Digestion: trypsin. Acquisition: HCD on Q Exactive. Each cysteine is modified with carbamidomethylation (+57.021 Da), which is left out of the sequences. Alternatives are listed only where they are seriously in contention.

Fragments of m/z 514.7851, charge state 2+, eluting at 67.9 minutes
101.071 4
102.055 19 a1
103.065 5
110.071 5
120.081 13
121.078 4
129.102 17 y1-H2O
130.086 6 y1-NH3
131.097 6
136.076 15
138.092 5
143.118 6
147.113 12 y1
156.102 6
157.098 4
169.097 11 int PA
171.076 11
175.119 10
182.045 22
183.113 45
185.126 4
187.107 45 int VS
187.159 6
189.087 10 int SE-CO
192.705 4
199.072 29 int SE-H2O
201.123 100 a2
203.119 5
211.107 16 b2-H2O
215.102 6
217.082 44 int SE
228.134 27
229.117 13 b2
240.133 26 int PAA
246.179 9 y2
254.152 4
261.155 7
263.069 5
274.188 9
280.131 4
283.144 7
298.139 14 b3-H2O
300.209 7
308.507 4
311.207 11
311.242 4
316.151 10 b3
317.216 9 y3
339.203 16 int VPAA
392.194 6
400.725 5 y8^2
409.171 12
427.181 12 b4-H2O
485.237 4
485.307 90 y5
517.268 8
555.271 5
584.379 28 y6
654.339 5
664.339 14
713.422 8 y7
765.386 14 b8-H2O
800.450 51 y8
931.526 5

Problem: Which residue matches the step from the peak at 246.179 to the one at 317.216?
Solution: Peak-to-peak difference 71.037; matches alanine (A), residue mass 71.037.

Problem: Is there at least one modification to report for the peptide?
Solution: Nope.

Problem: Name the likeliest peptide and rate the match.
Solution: EVSEVPAAVK
Estimated confidence: 99%

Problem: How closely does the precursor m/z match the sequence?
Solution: From the calculated m/z, 514.7848, an error of +0.7 ppm follows.

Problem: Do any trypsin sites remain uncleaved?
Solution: None present.